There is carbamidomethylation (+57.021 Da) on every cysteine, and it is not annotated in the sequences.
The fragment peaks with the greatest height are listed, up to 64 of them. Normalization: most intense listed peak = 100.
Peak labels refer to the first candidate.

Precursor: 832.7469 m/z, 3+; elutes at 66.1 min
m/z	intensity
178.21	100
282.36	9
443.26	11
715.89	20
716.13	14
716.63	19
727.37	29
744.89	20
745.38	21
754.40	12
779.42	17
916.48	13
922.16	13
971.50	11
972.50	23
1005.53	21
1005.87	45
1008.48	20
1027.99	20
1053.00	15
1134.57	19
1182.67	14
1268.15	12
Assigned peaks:
* 971.50 = y8
* 1134.57 = y9
* 744.89 = y12(2+)
* 443.26 = b3
* 1008.48 = b8
* 745.38 = y12(2+) isotope
What it could be:
1. SLK[GG]HSPEDPEKYSCFALFVK	0.60
2. other	0.40
Precursor neutral mass: 2495.219 Da

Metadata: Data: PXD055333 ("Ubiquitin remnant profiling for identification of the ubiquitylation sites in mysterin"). Species of origin: Homo sapiens. The sample: strain: HEK293T; material: cells; genotype: mysterin RING finger mutant (H4014N) overexpression; extract: K-ε-GG ubiquitin remnant peptide enrichment. Protein cleavage by trypsin. The spectra come from Orbitrap Fusion Lumos, and fragmentation was by HCD.